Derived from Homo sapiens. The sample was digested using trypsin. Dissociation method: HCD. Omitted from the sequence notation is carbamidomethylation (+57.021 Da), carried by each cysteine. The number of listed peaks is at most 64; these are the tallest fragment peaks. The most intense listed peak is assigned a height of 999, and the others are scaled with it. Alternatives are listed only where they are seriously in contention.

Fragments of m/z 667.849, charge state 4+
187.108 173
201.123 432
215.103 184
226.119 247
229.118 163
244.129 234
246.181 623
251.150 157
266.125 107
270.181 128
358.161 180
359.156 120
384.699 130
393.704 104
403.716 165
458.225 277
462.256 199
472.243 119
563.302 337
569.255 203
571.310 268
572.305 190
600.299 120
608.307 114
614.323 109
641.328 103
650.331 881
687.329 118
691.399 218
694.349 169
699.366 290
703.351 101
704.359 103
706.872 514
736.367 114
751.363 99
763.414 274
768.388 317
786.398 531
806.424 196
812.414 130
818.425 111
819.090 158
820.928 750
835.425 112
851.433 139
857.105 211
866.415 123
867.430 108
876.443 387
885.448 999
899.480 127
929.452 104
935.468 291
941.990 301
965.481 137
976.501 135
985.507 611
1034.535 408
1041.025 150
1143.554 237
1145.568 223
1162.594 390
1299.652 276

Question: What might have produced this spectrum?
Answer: VDKDLQSLEDILHQVEN(deam)KTSEVK
Conf.: confident
Close rivals: none

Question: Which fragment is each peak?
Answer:
187.108	a2
201.123	int. SL
215.103	b2
229.118	int. DL
244.129	int. DK
246.181	y2
251.150	int. LH
266.125	int. HQ
358.161	int. LED
359.156	int. DKD
384.699	b7-H2O++
393.704	b7++
403.716	y7++
458.225	b4
462.256	y4
472.243	int. DKDL
563.302	y5
571.310	b5
614.323	y21++++
641.328	y11-H2O++
650.331	y11++
691.399	y6
699.366	b6
706.872	y12++
763.414	y13++
768.388	b7-H2O
786.398	b7
806.424	y7
812.414	y14-NH3++
820.928	y14++
857.105	y22+++
876.443	y15-H2O++
885.448	y15++
899.480	b8
935.468	y8
941.990	y16++
976.501	y17-H2O++
985.507	y17++
1034.535	y9
1041.025	y18-NH3++
1143.554	b10
1145.568	y10-NH3
1162.594	y10
1299.652	y11